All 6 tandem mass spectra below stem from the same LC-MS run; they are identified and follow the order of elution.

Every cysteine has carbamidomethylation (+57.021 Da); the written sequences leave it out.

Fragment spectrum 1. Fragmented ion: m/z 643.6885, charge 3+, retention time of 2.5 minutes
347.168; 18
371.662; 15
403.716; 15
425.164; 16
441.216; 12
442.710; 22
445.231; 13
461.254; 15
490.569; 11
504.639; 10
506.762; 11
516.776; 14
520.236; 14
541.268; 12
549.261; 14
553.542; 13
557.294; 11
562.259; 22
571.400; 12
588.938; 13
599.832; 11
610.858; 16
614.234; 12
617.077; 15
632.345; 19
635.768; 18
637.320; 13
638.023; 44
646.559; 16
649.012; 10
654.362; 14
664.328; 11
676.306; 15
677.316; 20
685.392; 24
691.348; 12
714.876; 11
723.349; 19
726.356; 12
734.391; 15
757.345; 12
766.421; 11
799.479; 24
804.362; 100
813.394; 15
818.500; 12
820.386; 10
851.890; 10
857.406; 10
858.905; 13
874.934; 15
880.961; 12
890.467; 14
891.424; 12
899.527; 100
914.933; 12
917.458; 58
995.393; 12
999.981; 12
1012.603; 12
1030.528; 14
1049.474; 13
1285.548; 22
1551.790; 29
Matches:
  FRENEQLLTIYYIVK (prob. 90%)
Modified residues: none; Formula: C91H141N21O25
Peaks accounted for: 685.392 [y_5+], 899.527 [y_7+ +TI], 1012.603 [y_8+ +L], 676.306 [b_5+], 804.362 [b_6+ +Q], 917.458 [b_7+ +L], 1030.528 [b_8+ +L], 506.762 [b_8-H2O++], 557.294 [b_9-H2O++], 638.023 [precursor-NH3+++], 541.268 [int. TIYY]

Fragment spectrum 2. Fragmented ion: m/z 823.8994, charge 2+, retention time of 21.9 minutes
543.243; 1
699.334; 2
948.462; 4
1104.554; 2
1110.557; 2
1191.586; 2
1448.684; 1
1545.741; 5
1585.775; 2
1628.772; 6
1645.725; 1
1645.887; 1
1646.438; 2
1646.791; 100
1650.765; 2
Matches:
  TPEQSGVSNEETLQK (prob. 90%)
Modified residues: none; Formula: C67H111N19O29; Protein: Deoxyribose-phosphate aldolase (deoC, A0A3M7L5D9); Residues: 14-28
Peaks accounted for: 948.462 [y_8+], 1104.554 [y_10+ +GV], 1191.586 [y_11+ +S], 1448.684 [y_13+ +EQ], 1545.741 [y_14+ +P], 543.243 [b_5+], 699.334 [b_7+ +GV], 1646.791 [precursor+]

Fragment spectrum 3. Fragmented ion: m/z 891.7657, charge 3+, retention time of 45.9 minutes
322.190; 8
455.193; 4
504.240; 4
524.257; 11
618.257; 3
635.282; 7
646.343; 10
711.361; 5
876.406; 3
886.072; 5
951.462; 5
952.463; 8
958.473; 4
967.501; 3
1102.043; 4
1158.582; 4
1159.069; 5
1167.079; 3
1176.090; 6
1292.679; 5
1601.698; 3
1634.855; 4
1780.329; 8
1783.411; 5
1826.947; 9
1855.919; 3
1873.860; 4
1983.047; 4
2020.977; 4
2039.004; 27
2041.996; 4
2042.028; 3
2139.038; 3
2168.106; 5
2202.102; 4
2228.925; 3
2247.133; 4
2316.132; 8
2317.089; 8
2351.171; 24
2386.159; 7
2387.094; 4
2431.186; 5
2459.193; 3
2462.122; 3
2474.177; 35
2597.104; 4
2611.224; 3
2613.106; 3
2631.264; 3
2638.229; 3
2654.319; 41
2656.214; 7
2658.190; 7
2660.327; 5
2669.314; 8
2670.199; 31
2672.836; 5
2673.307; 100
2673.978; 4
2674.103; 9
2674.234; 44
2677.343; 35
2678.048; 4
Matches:
  AQSANYPFCTIEPNLGTVSVPDHR (prob. 90%)
Modified residues: only the fixed ones; Formula: C116H177N33O38S; Protein: Ribosome-binding ATPase YchF (ychF, A0A3M7TI02); Residues: 25-48
Peaks accounted for: 524.257 [y_4+], 967.501 [y_9+], 646.343 [y_12++ +PNL], 1634.855 [y_15+ +TIE], 2039.004 [y_18+ +PFC], 2202.102 [y_19+ +Y], 2316.132 [y_20+ +N], 2474.177 [y_22+ +SA], 635.282 [b_6+], 2020.977 [y_18-H2O+], 455.193 [b_5-NH3+], 618.257 [b_6-NH3+]

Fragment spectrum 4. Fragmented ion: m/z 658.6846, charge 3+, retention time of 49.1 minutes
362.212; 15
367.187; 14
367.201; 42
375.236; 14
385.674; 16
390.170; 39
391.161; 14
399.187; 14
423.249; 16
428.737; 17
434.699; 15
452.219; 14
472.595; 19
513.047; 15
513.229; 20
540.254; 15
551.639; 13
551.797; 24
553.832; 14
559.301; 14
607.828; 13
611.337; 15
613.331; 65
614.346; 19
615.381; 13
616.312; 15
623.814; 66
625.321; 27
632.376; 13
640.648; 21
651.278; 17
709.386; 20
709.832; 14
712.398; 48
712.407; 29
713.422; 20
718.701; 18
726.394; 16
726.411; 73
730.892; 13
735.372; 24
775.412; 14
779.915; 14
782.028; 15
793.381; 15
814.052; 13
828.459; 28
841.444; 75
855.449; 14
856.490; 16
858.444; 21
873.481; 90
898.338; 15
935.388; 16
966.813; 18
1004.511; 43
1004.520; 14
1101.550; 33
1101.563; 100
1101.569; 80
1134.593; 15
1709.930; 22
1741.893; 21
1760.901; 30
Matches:
  IKELNQFPYEVFVYGK (prob. 90%)
Modified residues: none; Formula: C96H140N20O25
Peaks accounted for: 367.201 [y_3+ +YGK], 613.331 [y_5+ +FV], 712.407 [y_6+ +V], 841.444 [y_7+ +E], 1004.511 [y_8+ +Y], 1101.563 [y_9+ +P], 726.411 [b_6+], 873.481 [b_7+ +F], 616.312 [y_10-NH3++], 709.386 [b_6-NH3+], 428.737 [b_7-NH3++], 735.372 [int. PYEVFV]

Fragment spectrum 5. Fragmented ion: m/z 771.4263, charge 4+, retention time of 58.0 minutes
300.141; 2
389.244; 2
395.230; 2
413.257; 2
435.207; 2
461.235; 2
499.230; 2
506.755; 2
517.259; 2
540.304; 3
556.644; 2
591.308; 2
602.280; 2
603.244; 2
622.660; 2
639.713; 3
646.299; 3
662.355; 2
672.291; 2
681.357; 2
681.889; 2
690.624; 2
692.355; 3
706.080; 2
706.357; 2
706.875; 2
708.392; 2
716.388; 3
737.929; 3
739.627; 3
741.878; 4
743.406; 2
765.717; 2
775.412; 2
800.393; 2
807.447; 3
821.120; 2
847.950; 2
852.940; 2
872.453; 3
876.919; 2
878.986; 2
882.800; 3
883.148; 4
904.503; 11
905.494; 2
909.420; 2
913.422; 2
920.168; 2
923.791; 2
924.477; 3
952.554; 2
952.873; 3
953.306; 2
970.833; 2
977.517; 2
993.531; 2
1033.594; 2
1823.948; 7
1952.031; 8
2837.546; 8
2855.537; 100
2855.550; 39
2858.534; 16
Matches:
  NIPLGEVEDRKDEILSLEKPVIIFCR (prob. 90%)
Modified residues: only the fixed ones; Formula: C137H228N36O42S
Peaks accounted for: 708.392 [y_5+], 807.447 [y_6+ +V], 904.503 [y_7+ +P], 737.929 [y_12++], 706.080 [y_17+++], 920.168 [y_23+++], 2855.537 [y_24+ +P], 2837.546 [y_24-H2O+], 852.940 [b_15-NH3++]

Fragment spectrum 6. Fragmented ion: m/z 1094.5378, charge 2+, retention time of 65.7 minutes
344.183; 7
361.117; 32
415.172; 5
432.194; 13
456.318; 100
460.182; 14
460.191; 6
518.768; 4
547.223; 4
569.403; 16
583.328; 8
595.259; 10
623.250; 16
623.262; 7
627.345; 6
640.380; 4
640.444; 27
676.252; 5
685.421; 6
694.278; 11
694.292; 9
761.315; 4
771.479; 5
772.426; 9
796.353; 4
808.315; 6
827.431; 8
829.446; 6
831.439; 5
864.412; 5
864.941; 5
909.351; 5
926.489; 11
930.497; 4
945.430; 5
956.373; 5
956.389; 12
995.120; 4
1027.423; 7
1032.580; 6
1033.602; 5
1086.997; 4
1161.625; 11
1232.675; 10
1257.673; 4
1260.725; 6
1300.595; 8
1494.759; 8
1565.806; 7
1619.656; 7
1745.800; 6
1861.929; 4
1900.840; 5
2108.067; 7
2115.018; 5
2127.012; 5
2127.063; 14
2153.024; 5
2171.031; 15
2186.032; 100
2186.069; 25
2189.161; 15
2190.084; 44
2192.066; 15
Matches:
  MNDVYADFAENFMAIPVIK (prob. 99%)
Modified residues: none; Formula: C100H150N22O29S2; Protein: Proline--tRNA ligase (proS, A0A3M7TMM7); Residues: 190-208
Peaks accounted for: 456.318 [y_4+], 569.403 [y_5+ +I], 640.444 [y_6+ +A], 771.479 [y_7+ +M], 1032.580 [y_9+ +NF], 1161.625 [y_10+ +E], 1232.675 [y_11+ +A], 1494.759 [y_13+ +DF], 1565.806 [y_14+ +A], 864.941 [y_15++ +Y], 361.117 [b_3+ +MND], 460.182 [b_4+ +V], 623.250 [b_5+ +Y], 694.292 [b_6+ +A], 956.389 [b_8+ +DF], 1027.423 [b_9+ +A], 1619.656 [b_14+], 432.194 [a_4+], 595.259 [a_5+]

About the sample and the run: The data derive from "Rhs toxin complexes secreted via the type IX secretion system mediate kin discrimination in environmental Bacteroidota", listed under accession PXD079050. Sample from Chryseobacterium nematophagum. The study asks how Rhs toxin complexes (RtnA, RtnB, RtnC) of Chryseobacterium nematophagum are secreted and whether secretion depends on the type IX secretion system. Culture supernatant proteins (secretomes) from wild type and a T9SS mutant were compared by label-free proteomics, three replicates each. Experimental condition: material: culture supernatant (secreted proteins); time: overnight culture; extract: TCA precipitation. Proteolytic enzyme: trypsin. Run on timsTOF HT.